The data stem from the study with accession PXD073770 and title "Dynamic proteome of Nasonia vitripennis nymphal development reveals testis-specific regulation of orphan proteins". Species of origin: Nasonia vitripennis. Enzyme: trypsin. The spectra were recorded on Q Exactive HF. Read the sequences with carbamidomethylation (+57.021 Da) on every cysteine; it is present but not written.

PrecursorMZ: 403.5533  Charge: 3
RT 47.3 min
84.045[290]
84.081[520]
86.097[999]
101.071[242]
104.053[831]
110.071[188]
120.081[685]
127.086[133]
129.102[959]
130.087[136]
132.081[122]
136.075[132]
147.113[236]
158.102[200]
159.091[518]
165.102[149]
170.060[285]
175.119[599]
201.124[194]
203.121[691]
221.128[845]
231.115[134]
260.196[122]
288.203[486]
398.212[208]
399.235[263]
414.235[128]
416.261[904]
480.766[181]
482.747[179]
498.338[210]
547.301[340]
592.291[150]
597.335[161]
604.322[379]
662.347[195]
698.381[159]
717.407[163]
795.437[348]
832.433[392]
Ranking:
1. TFKDLGMQLR: almost certain, 99%
PTMs: none | Calculated mass: 1207.6383 Da | Precursor error: -0.2 ppm | Matched intensity: 61% | Cleavages seen: 8 of 9 | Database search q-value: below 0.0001 | From protein: Glucose-methanol-choline oxidoreductase N-terminal domain-containing protein (A0A7M7IUA2) | Location: 591-600 | Taxon: Nasonia vitripennis | Order taken from the database: T1-F2
Labelled peaks:
84.045[290] Q-NH3 immonium
84.081[520] K-NH3 immonium
86.097[999] L/I immonium
101.071[242] Q immonium
104.053[831] M immonium
110.071[188] ?
120.081[685] F immonium
127.086[133] ?
129.102[959] ?
130.087[136] ?
132.081[122] ?
136.075[132] ?
147.113[236] ?
158.102[200] ?
159.091[518] ?
165.102[149] ?
170.060[285] ?
175.119[599] y1
201.124[194] ?
203.121[691] ?
221.128[845] a2
231.115[134] b2-H2O
260.196[122] ?
288.203[486] y2
398.212[208] ?
399.235[263] y3-NH3
414.235[128] int. KDLG
416.261[904] y3
480.766[181] y8^2
482.747[179] ?
498.338[210] ?
547.301[340] y4
592.291[150] ?
597.335[161] ?
604.322[379] y5
662.347[195] b6
698.381[159] ?
717.407[163] y6
795.437[348] ?
832.433[392] y7